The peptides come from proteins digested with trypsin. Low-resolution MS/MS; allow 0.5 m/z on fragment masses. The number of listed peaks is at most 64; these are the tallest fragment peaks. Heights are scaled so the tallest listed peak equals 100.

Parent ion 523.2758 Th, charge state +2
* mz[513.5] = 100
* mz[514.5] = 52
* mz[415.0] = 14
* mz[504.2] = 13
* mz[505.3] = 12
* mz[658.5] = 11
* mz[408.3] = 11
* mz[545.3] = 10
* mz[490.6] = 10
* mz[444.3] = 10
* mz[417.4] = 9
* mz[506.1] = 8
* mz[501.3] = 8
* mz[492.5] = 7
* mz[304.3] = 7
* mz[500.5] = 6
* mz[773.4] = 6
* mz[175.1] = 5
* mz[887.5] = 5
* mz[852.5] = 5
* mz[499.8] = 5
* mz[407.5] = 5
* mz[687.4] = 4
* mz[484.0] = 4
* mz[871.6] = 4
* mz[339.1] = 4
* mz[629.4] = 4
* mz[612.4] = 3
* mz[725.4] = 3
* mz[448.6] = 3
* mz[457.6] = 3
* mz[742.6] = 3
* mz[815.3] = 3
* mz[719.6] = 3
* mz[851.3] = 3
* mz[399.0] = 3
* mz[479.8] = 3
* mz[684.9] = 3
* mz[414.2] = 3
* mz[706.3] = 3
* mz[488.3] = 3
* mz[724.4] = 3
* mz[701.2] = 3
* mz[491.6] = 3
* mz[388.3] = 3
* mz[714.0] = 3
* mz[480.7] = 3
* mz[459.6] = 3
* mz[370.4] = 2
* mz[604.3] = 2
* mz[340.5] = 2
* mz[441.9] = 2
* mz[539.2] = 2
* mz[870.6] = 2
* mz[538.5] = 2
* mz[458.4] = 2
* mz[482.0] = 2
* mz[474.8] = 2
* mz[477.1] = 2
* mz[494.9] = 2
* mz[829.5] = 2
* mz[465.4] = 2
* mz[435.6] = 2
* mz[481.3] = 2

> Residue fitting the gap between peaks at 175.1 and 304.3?
They sit 129.2 apart, and that matches glutamate (E) (residue mass 129.0).

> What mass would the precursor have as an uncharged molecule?
1044.537 Da, found by subtracting 1.00728 from the m/z and multiplying the difference by 2.

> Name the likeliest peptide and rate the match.
1) GTNDLQLER | 90%

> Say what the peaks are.
175.1: y1, 304.3: y2, 388.3: b4, 417.4: y3, 444.3: y7^2, 501.3: b5, 545.3: y4, 612.4: b6-17, 629.4: b6, 658.5: y5, 724.4: b7-18, 725.4: b7-17, 773.4: y6, 871.6: b8, 887.5: y7

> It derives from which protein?
RING-type domain-containing protein (M408DRAFT_7141, A0A0C3BGR3), residues 530 to 538.

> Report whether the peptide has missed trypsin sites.
The peptide contains none.

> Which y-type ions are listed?
y1, y2, y3, y4, y5, y6 and y7.